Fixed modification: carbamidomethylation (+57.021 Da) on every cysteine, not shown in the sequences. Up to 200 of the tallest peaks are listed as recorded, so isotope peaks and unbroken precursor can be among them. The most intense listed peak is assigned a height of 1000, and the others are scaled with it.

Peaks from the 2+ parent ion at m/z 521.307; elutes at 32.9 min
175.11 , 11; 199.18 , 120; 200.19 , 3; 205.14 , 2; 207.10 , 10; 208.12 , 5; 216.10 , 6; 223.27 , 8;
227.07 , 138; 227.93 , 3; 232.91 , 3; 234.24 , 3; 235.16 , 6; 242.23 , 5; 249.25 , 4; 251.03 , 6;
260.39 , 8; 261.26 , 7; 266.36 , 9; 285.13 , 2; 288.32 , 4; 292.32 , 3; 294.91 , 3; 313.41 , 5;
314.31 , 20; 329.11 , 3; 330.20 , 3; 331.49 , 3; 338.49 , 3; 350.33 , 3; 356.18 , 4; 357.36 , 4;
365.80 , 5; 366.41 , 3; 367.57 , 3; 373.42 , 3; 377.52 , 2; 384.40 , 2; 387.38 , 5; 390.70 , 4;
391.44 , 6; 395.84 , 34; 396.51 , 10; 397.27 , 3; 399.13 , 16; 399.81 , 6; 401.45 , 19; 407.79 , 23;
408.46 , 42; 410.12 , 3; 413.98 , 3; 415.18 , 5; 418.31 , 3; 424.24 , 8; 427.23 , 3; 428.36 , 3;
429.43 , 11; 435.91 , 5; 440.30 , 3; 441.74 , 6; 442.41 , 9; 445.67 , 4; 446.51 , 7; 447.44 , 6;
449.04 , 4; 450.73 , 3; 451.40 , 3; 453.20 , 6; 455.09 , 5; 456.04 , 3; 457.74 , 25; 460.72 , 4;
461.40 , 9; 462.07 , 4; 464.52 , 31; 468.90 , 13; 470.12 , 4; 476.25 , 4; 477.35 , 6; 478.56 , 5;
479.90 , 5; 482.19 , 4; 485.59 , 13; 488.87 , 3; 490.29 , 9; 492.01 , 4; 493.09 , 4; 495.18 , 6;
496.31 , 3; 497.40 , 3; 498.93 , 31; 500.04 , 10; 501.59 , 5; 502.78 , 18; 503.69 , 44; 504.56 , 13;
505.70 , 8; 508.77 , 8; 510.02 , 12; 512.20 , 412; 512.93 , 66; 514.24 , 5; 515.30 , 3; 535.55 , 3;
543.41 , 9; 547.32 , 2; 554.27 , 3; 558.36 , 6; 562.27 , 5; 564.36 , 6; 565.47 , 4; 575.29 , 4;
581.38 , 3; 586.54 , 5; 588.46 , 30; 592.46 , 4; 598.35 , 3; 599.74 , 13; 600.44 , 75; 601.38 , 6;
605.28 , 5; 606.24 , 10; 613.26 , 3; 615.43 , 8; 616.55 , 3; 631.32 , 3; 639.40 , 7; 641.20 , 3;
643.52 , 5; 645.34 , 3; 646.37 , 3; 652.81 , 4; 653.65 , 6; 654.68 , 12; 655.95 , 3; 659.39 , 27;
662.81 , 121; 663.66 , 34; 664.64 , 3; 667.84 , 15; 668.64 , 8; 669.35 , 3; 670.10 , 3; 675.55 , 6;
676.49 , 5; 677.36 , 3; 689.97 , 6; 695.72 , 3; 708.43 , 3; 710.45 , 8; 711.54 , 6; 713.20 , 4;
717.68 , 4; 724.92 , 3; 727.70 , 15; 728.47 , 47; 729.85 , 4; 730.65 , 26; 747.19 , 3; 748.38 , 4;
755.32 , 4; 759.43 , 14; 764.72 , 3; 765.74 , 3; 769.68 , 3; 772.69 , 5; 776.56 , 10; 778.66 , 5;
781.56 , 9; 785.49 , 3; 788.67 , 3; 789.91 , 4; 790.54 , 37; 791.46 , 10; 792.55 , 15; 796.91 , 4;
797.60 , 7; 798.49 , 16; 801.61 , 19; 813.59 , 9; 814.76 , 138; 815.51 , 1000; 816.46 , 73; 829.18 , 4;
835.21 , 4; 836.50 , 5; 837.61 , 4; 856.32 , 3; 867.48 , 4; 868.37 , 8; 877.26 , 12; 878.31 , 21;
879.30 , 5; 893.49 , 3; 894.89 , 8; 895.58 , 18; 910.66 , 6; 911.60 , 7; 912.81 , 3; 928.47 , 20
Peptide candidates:
1) IISQGNYLK[Label:13C(6)] (99%)
Modifications: a heavy SILAC label on K9
Theoretical neutral mass: 1040.5962 Da
Explained intensity: 54%
Cleavages seen: 4 of 8
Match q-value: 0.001
Taxon: Saccharomyces cerevisiae
Precursor neutral mass: 1040.599 Da
Peak identities: 199.18 a2 | 227.07 b2 | 314.31 b3 | 408.46 y7^2+ | 512.20 prec-H2O^2+ | 600.44 y5 | 601.38 y5 isotope | 728.47 y6 | 815.51 y7 | 816.46 y7 isotope | 928.47 y8

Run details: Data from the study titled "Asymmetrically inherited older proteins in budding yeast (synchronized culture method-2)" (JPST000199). Sample source (organism): Saccharomyces cerevisiae. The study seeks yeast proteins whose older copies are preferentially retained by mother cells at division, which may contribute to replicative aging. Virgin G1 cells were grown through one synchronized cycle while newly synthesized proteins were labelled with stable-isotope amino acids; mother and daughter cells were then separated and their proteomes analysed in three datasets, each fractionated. Recorded for this sample: run type: fraction series; material: daughter cells; time: one synchronized cell cycle from virgin G1 cells; fraction: 22. The protease used was trypsin. Analysis was carried out on LTQ Orbitrap. Fragment m/z values are accurate only to about 0.5.